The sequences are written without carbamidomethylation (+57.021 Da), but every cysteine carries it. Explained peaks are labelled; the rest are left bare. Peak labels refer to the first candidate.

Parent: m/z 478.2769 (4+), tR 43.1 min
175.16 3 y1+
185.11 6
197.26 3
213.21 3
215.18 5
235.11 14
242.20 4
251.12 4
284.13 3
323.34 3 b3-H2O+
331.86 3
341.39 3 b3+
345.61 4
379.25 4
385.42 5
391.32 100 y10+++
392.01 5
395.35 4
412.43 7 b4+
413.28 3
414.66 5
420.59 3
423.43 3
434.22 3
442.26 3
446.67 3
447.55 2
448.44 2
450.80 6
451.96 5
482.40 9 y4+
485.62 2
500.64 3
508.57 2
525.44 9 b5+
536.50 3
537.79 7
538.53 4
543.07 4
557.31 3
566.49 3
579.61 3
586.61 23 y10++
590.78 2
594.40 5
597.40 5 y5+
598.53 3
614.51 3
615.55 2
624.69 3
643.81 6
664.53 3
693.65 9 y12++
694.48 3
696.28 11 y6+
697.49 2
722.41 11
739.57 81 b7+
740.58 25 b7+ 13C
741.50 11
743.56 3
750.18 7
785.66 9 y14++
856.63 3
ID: KLVAIVDPHIKVDSGYR
Confidence: 0.99
Molecular formula: C87H144N24O24
Theoretical neutral mass: 1909.0785 Da
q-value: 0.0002
Precursor neutral mass: 1909.078 Da
Stretches of unproven order: K1-V3, V6-D7, P8-K11, S14-Y16

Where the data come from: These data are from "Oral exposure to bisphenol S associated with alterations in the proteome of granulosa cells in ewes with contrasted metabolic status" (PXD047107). Species sampled: Ovis aries. Experimental condition: strain: Ile-de-France; material: granulosa cells from preovulatory follicles; fraction: gel band 1. The digest was prepared with trypsin. Mass spectrometer used: LTQ Orbitrap Velos. The fragment scans are low resolution (about ±0.5 m/z).